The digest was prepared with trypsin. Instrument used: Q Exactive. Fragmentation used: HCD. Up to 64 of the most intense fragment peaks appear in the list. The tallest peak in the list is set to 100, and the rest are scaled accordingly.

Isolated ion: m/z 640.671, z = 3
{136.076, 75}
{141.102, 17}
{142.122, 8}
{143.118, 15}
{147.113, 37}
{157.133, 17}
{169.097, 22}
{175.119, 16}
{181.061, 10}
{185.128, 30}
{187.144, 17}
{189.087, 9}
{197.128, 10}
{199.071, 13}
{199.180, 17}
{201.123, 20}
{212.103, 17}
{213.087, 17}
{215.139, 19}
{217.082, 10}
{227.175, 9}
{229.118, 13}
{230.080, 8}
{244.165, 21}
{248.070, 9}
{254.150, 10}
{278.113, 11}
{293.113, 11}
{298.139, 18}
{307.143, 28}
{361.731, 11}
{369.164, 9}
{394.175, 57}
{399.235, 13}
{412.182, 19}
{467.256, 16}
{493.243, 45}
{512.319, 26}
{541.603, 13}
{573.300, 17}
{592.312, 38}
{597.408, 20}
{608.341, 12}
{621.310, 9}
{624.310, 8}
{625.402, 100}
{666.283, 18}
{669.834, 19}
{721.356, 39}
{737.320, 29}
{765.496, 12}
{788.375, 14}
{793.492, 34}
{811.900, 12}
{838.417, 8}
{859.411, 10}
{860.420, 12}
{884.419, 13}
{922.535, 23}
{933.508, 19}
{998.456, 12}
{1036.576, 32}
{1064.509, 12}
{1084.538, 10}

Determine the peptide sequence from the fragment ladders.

Precursor (3+) at m/z 640.671: neutral mass 1918.991 Da.

Here is the y series, read from the C-terminus and starting from water plus a proton (19.018):
y1 147.113: +128.095 = K
y2 307.143: +160.030 = C(+57.02)
y3 394.175: +87.032 = S
y4 493.243: +99.068 = V
y5 592.312: +99.069 = V
y6 721.356: +129.044 = E
y7 884.419: +163.063 = Y
y8 998.456: +114.037 = N
From the last y ion to the whole peptide (MH+): 921.54 = a gap, left open

Reading the b ions from the N-terminus, with a proton (1.007) as the start:
b? 399.235: +398.228 = a gap, left open
b? 512.319: +113.084 = L/I
b? 625.402: +113.083 = L/I
b? 793.492: +168.090 = perhaps A + P (order unknown)
b? 922.535: +129.043 = E
b? 1036.576: +114.041 = N

Result: [gap 398.228]LL[gap 168.090]ENYEVVSC[Carbamidomethyl]K, incomplete where a mass is shown. Read L as L or I.

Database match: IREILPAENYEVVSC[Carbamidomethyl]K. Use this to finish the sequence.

398.228 Da is IRE, whose residues add up to 398.228.
168.090 Da is PA, whose residues add up to 168.090.
The whole peptide comes to 1918.982 Da, against 1918.991 measured.

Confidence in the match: confident, 99%
Peak identities: 625.40 [b5] | 136.08 [Y immonium] | 394.18 [y3] | 493.24 [y4] | 721.36 [y6] | 592.31 [y5] | 147.11 [y1] | 793.49 [b7] | 1036.58 [b9] | 307.14 [y2] | 512.32 [b4] | 922.54 [b8] | 169.10 [int(PA)] | 597.41 [a5] | 201.12 [int(EV-CO)] | 412.18 [int(PAEN)] | 298.14 [int(PAE)] | 141.10 [int(PA-CO)] | 199.18 [int(IL-CO)] | 399.24 [b3] | 229.12 [int(EV)] | 884.42 [y7] | 765.50 [a7] | 998.46 [y8] | 278.11 [int(NY)] | 361.73 [b6++] | 293.11 [int(YE)] | 248.07 [int(SC[Carbamidomethyl])] | 227.18 [int(IL)]